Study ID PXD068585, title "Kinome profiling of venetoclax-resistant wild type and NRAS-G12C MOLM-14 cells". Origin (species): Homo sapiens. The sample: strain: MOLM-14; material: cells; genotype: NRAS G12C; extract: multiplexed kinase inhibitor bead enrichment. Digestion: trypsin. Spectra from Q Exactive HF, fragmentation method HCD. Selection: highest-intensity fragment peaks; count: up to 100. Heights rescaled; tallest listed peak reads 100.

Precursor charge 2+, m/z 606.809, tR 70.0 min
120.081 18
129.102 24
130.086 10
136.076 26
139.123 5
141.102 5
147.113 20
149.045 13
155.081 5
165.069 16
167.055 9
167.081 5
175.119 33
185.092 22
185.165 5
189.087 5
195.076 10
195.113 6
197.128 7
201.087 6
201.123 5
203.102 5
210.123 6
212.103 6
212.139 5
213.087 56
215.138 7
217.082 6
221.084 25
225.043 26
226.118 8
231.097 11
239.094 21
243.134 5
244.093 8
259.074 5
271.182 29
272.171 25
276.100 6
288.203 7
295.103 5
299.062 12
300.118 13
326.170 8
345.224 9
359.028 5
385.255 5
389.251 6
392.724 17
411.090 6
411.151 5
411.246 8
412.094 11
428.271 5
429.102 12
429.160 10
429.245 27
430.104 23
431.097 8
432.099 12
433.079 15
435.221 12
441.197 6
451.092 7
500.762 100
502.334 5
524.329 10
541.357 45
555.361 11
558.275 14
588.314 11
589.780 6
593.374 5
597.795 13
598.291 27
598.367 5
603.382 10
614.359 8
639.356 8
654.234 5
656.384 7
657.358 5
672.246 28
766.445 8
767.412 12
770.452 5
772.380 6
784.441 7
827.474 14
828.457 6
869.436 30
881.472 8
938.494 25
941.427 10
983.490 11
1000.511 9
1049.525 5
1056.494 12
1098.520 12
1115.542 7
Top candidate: PDSEQDIRPR - good, 90%
Modifications: none; Theoretical neutral mass: 1211.5895 Da; Share of listed intensity explained: 43%; Bond coverage: 9 of 9; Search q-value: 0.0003; Source protein: Transportin-1 (TNPO1, Q92973); Residues: 337-346; Species: Homo sapiens; Residues whose order the peaks leave open: none
Fragment matches: 175.119 (y1), 185.092 (a2), 189.087 (internal SE-CO), 195.076 (b2-H2O), 213.087 (b2), 217.082 (internal SE), 244.093 (internal QD), 272.171 (y2), 300.118 (b3), 392.724 (y6²⁺), 411.151 (b4-H2O), 411.246 (y3-NH3), 428.271 (y3), 429.160 (b4), 500.762 (y8²⁺), 524.329 (y4-NH3), 541.357 (y4), 558.275 (y9²⁺), 597.795 (precursor-H2O²⁺), 598.291 (precursor-NH3²⁺), 639.356 (y5-NH3), 654.234 (b6-H2O), 656.384 (y5), 672.246 (b6), 767.412 (y6-NH3), 784.441 (y6), 941.427 (b8), 983.490 (y8-NH3), 1000.511 (y8), 1098.520 (y9-NH3), 1115.542 (y9)